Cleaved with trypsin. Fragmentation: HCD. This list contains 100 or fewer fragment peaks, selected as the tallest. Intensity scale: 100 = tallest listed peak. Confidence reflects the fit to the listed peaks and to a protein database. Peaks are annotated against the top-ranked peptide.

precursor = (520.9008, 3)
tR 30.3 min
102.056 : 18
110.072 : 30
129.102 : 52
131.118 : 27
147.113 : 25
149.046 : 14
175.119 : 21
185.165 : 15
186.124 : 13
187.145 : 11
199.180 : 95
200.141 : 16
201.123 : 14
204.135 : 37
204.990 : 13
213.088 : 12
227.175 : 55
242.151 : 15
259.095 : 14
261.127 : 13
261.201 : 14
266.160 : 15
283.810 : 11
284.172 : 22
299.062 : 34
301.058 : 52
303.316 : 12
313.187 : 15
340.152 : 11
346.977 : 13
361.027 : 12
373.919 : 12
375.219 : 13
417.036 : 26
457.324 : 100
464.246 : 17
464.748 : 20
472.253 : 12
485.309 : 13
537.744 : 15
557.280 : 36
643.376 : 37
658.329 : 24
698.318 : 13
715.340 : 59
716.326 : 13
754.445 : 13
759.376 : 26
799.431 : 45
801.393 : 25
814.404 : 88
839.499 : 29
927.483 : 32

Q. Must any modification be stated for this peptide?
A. No modifications to list.

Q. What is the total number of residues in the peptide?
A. It contains 14 residues.

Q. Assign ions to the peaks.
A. 175.119 (y1), 557.280 (y5), 658.329 (y6), 759.376 (y7), 537.744 (y10++), 716.326 (y13++), 259.095 (b2), 340.152 (b3-H2O), 102.056 (a1), 110.072 (imm(H))

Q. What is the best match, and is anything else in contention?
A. EEVEADETTSSAHR
Confidence in the match: 99%
Lower-ranked matches: none found

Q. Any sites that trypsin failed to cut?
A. Count: 0.

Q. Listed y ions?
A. y1, y5, y6, y7, y10 and y13.

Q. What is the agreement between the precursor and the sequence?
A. Against the calculated m/z of 520.8973, the error is +6.8 ppm.

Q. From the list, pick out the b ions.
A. b2.